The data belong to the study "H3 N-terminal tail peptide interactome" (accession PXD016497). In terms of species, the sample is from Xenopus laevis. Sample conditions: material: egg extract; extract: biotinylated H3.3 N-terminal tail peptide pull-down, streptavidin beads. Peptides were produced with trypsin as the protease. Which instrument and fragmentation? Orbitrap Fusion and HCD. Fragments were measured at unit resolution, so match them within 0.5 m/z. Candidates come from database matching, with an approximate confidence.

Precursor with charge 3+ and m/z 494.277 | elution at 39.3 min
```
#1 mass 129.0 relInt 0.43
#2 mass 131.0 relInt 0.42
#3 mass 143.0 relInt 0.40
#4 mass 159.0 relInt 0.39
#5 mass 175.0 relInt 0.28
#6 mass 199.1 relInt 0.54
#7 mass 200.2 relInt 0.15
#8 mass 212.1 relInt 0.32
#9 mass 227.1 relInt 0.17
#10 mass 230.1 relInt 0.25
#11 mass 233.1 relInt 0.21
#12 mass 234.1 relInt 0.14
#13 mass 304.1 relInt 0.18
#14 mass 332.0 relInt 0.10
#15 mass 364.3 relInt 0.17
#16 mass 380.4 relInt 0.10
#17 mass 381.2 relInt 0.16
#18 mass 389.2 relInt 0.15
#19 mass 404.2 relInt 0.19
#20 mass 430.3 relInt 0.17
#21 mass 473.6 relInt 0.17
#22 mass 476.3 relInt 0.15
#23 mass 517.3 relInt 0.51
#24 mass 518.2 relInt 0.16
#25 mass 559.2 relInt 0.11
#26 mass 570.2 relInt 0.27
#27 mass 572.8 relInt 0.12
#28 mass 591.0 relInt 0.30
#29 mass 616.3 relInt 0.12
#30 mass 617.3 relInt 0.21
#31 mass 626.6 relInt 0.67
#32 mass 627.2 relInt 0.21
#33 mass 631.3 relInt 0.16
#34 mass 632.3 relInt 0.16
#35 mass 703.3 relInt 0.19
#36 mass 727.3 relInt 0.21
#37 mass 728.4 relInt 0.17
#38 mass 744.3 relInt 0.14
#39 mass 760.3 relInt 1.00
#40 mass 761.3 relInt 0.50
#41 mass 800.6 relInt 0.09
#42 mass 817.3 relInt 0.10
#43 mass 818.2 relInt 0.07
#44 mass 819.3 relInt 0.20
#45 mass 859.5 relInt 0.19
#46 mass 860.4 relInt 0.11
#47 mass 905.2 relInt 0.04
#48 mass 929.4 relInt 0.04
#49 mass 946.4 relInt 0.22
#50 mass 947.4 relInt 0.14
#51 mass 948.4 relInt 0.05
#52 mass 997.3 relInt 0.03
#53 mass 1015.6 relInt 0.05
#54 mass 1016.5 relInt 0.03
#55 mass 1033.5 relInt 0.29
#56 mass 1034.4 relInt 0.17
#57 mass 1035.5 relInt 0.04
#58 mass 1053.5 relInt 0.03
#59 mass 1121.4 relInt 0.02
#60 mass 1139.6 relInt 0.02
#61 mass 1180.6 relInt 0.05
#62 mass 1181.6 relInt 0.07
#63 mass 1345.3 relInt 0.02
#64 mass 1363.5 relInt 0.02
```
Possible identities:
1. ASAAFSSVGSVITRK	99%
PTMs: none; Elemental formula: C64H109N19O21; Monoisotopic mass: 1479.8045 Da; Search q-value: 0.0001; Residues whose order the peaks leave open: A1-S2, T13-K15
Peaks accounted for: {"y(1)-H2O": 129.0, "a(2)": 131.0, "b(2)": 159.0, "b(3)-H2O": 212.1, "b(3)": 230.1, "y(3)": 404.2, "y(8)^2": 430.3, "y(9)^2 or b(11)-H2O^2": 473.6, "y(4)": 517.3, "y(4)+i": 518.2, "y(11)^2": 591.0, "y(5)": 616.3, "y(12)-H2O^2": 617.3, "y(12)^2": 626.6, "y(6)": 703.3, "y(7)": 760.3, "y(7)+i": 761.3, "y(8)": 859.5, "y(8)+i": 860.4, "y(9)-NH3": 929.4, "y(9) or b(11)-H2O": 946.4, "y(10)-H2O": 1015.6, "y(10)": 1033.5, "y(10)+i": 1034.4, "y(11)": 1180.6}